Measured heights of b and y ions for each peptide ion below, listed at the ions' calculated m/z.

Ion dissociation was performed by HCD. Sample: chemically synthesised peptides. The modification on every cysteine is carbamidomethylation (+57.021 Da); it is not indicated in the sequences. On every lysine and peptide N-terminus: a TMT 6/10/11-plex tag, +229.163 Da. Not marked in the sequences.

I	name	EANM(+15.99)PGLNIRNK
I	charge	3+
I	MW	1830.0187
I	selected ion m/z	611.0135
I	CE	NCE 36
mz	INTENSITY	label
323.714	82	y3(2+)
359.213	653	b1
376.276	428	y1
380.256	163	y4(2+)
430.250	347	b2
437.277	82	y5(2+)
490.319	714	y2
493.819	61	y6(2+)
522.330	41	y7(2+)
544.293	816	b3
570.856	1000	y8(2+)
644.374	41	y9(2+)
646.420	61	y3
671.361	41	b10(2+)
691.328	428	b4
701.395	61	y10(2+)
728.382	41	b11(2+)
736.914	163	y11(2+)
845.402	122	b6
873.547	61	y5
958.487	41	b7
1043.652	61	y7
1072.529	41	b8
1140.705	265	y8

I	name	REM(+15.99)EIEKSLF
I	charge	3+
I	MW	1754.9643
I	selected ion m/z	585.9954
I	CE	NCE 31
mz	INTENSITY	label
166.086	605	y1
193.639	132	b1(2+)
258.161	447	b2(2+)
279.170	289	y2
331.678	184	b3(2+)
386.271	105	b1
396.200	658	b4(2+)
452.742	210	b5(2+)
515.314	210	b2
517.263	526	b6(2+)
662.349	79	b3
695.892	368	b7(2+)
723.460	894	y4
739.408	316	b8(2+)
795.950	210	b9(2+)
852.503	1000	y5
965.587	605	y6
1033.519	79	b6
1241.665	105	y8

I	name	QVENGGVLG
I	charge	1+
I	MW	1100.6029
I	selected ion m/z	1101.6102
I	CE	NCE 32
mz	INTENSITY	label
358.229	770	b1
457.297	500	b2
586.340	620	b3
700.383	460	b4
757.404	320	b5
814.426	870	b6
913.494	1000	b7
1026.578	530	b8

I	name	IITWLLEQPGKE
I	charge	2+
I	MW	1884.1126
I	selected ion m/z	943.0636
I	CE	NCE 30
mz	INTENSITY	label
343.254	400	b1
456.338	310	b2
505.318	40	y2
557.386	290	b3
659.393	1000	y4
743.465	240	b4
787.451	220	y5
856.549	390	b5
869.537	270	b11(2+)
916.494	270	y6
969.633	310	b6
1029.578	430	y7
1098.676	340	b7
1142.662	260	y8
1226.735	460	b8
1328.741	170	y9
1429.789	260	y10
1542.873	210	y11

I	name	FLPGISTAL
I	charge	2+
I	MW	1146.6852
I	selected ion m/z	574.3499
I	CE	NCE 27
mz	INTENSITY	label
132.102	130	y1
203.139	290	y2
304.187	80	y3
377.239	40	b1
391.219	80	y4
490.323	360	b2
644.397	1000	b4
658.377	60	y7
757.481	850	b5
844.513	330	b6
945.561	230	b7
1016.598	120	b8

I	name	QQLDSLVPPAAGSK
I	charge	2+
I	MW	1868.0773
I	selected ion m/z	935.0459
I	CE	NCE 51
mz	INTENSITY	label
358.229	1000	b1
376.276	150	y1
463.308	70	y2
486.287	570	b2
520.329	110	y3
591.366	90	y4
599.371	130	b3
662.403	50	y5
714.398	680	b4
759.456	80	y6
801.430	140	b5
856.509	20	y7
914.514	10	b6

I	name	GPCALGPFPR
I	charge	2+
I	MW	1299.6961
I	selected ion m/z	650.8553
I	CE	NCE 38
mz	INTENSITY	label
175.119	226	y1
272.172	298	y2
287.192	476	b1
419.240	12	y3
507.763	60	y9(2+)
516.293	202	y4
544.275	214	b3
573.314	298	y5
615.312	690	b4
686.398	167	y6
728.396	464	b5
757.436	190	y7
785.418	1000	b6
882.471	36	b7
917.466	60	y8
1014.519	322	y9
1029.539	310	b8

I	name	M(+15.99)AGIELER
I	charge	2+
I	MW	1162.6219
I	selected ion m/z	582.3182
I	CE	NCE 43
mz	INTENSITY	label
175.119	1000	y1
304.162	70	y2
377.206	40	b1
417.246	280	y3
448.243	20	b2
505.264	70	b3
546.288	60	y4
618.348	50	b4
659.372	30	y5
716.394	160	y6
747.391	60	b5
787.431	330	y7

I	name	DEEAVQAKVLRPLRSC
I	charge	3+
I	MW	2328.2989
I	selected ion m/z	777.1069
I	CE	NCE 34
mz	INTENSITY	label
179.048	590	y1
266.081	100	y2
345.197	1000	b1
422.182	60	y3
451.255	40	y7(2+)
474.240	380	b2
500.790	40	y8(2+)
603.282	350	b3
632.318	450	y5
665.374	250	b8(2+)
714.909	230	b9(2+)
773.388	220	b5
828.501	150	y12(2+)
849.501	200	b11(2+)
864.019	260	y13(2+)
901.446	130	b6
928.541	210	y14(2+)
993.062	360	y15(2+)

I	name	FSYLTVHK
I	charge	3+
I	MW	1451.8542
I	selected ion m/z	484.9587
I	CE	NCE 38
mz	INTENSITY	label
257.171	1000	y2(2+)
306.705	80	y3(2+)
357.229	30	y4(2+)
376.276	780	y1
377.239	70	b1
464.271	270	b2
513.335	670	y2
612.403	110	y3
627.334	460	b3
713.451	80	y4
740.418	240	b4
841.466	180	b5
940.534	20	b6

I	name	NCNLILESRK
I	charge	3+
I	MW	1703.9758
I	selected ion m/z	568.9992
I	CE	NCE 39
mz	INTENSITY	label
266.692	20	y2(2+)
310.208	1000	y3(2+)
344.213	190	b1
374.729	50	y4(2+)
376.276	420	y1
431.271	70	y5(2+)
487.813	40	y6(2+)
504.244	140	b2
532.377	10	y2
544.355	60	y7(2+)
601.377	80	y8(2+)
618.287	570	b3
619.409	80	y3
665.361	90	b9(2+)
681.392	160	y9(2+)
731.371	550	b4
748.451	60	y4
861.536	100	y5
957.539	110	b6
974.620	60	y6
1086.582	100	b7
1201.747	10	y8

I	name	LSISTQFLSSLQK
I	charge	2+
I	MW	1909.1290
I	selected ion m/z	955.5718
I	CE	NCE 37
mz	INTENSITY	label
343.254	710	b1
376.276	760	y1
430.286	1000	b2
504.334	520	y2
543.370	470	b3
617.418	270	y3
630.402	390	b4
704.450	410	y4
731.450	230	b5
791.482	570	y5
859.509	520	b6
904.567	290	y6
1006.577	380	b7
1051.635	250	y7
1119.661	230	b8
1179.693	120	y8
1206.693	110	b9
1280.741	100	y9
1293.725	60	b10
1367.773	200	y10
1406.809	30	b11
1480.857	50	y11
1534.868	50	b12
1567.889	110	y12